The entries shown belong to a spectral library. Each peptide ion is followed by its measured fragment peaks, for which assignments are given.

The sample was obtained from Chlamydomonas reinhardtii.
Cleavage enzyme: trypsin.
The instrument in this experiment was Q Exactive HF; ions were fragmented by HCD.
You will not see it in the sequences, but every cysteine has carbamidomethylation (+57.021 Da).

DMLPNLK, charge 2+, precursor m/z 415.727
    picco 104.053 int. 13 imm(M)
    picco 110.071 int. 16
    picco 120.081 int. 48
    picco 129.102 int. 9 y(1)-H2O
    picco 141.103 int. 13
    picco 147.102 int. 21
    picco 147.112 int. 13 y(1)
    picco 158.092 int. 10
    picco 159.092 int. 21
    picco 170.060 int. 21
    picco 171.076 int. 77
    picco 175.119 int. 49
    picco 183.149 int. 53
    picco 197.129 int. 10
    picco 199.181 int. 13
    picco 211.108 int. 10
    picco 211.144 int. 12
    picco 212.103 int. 28
    picco 219.080 int. 77 a(2)
    picco 225.978 int. 13
    picco 228.135 int. 24
    picco 246.156 int. 10
    picco 247.074 int. 28 b(2)
    picco 260.196 int. 11 y(2)
    picco 312.179 int. 10
    picco 325.186 int. 15 internal LPN
    picco 344.976 int. 38
    picco 345.977 int. 100
    picco 346.975 int. 34
    picco 419.243 int. 16
    picco 454.260 int. 12
    picco 471.292 int. 52 y(4)
    picco 531.298 int. 22
    picco 532.320 int. 10
    picco 569.321 int. 13
    picco 584.376 int. 23 y(5)
    picco 604.324 int. 16
    picco 621.301 int. 32
    picco 680.351 int. 10
    picco 734.384 int. 12
Conf.: high

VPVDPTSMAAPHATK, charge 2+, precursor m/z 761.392
    picco 129.102 int. 8 y(1)-H2O
    picco 145.049 int. 12
    picco 147.101 int. 50
    picco 147.112 int. 13 y(1)
    picco 163.060 int. 8
    picco 169.133 int. 69 a(2)
    picco 170.702 int. 8
    picco 175.119 int. 15
    picco 178.054 int. 11
    picco 183.065 int. 10
    picco 197.128 int. 94 b(2)
    picco 255.122 int. 9
    picco 261.160 int. 11
    picco 291.144 int. 11
    picco 299.061 int. 23
    picco 312.154 int. 100 internal PVD
    picco 319.197 int. 9 y(3)
    picco 356.070 int. 11
    picco 359.026 int. 11
    picco 361.025 int. 11
    picco 361.197 int. 22
    picco 387.338 int. 9
    picco 411.222 int. 32 b(4)
    picco 532.190 int. 9
    picco 535.293 int. 10 y(5)-H2O
    picco 553.311 int. 59 y(5)
    picco 556.278 int. 12 y(11)++
    picco 624.343 int. 10 y(6)
    picco 627.229 int. 9
    picco 699.183 int. 9
    picco 711.855 int. 18 y(14)++
    picco 825.105 int. 9
    picco 913.451 int. 11 y(9)
    picco 1111.557 int. 64 y(11)
    picco 1113.544 int. 10
    picco 1226.568 int. 34 y(12)
    picco 1326.629 int. 13
Conf.: very high

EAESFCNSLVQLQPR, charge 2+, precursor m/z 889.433
    picco 102.055 int. 21 a(1)
    picco 120.081 int. 22 imm(F)
    picco 133.043 int. 12 imm(C(cam))
    picco 155.081 int. 14
    picco 173.092 int. 19 a(2)
    picco 175.119 int. 20 y(1)
    picco 183.076 int. 26 b(2)-H2O
    picco 199.071 int. 15 internal ES-H2O
    picco 201.087 int. 25 b(2)
    picco 207.113 int. 9
    picco 217.081 int. 14 internal ES
    picco 228.098 int. 12
    picco 255.145 int. 10 y(2)-NH3
    picco 262.176 int. 9
    picco 268.165 int. 12
    picco 272.172 int. 88 y(2)
    picco 312.119 int. 13 b(3)-H2O
    picco 346.140 int. 10
    picco 381.138 int. 13
    picco 399.151 int. 15 b(4)-H2O
    picco 400.230 int. 41 y(3)
    picco 433.240 int. 27
    picco 513.314 int. 22 y(4)
    picco 528.209 int. 9
    picco 619.321 int. 11
    picco 641.373 int. 50 y(5)
    picco 676.341 int. 32
    picco 740.442 int. 36 y(6)
    picco 763.373 int. 100
    picco 853.526 int. 19 y(7)
    picco 876.458 int. 54
    picco 877.475 int. 11
    picco 940.558 int. 24 y(8)
    picco 989.542 int. 28
    picco 1054.599 int. 27 y(9)
    picco 1055.606 int. 32 y(9) isotope
    picco 1214.633 int. 32 y(10)
    picco 1215.636 int. 47 y(10) isotope
    picco 1362.703 int. 20
    picco 1449.738 int. 18
Conf.: very high

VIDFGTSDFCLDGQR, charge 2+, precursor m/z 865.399
    picco 102.056 int. 14
    picco 110.072 int. 30
    picco 120.081 int. 49 imm(F)
    picco 129.102 int. 27
    picco 130.086 int. 15
    picco 136.076 int. 35
    picco 147.102 int. 56
    picco 147.113 int. 29
    picco 159.092 int. 16
    picco 175.119 int. 52 y(1)
    picco 185.165 int. 100 a(2)
    picco 201.123 int. 18 internal ID-CO
    picco 213.160 int. 45 b(2)
    picco 215.139 int. 18
    picco 216.098 int. 31
    picco 226.083 int. 19
    picco 229.118 int. 14 internal ID
    picco 235.107 int. 33 internal DF-CO
    picco 243.134 int. 17
    picco 244.093 int. 72
    picco 262.141 int. 15
    picco 263.103 int. 20 internal DF
    picco 268.165 int. 24
    picco 288.202 int. 14
    picco 328.187 int. 65 b(3)
    picco 357.177 int. 43
    picco 360.198 int. 67 y(3)
    picco 375.223 int. 23
    picco 475.227 int. 17 y(4)
    picco 571.322 int. 22
    picco 687.409 int. 18
    picco 748.340 int. 27 y(6)
    picco 895.407 int. 41 y(7)
    picco 1010.425 int. 18 y(8)
    picco 1097.470 int. 45 y(9)
    picco 1198.504 int. 14 y(10)
    picco 1244.653 int. 17
    picco 1255.540 int. 40 y(11)
    picco 1402.604 int. 18 y(12)
    picco 1517.620 int. 23 y(13)
Conf.: very high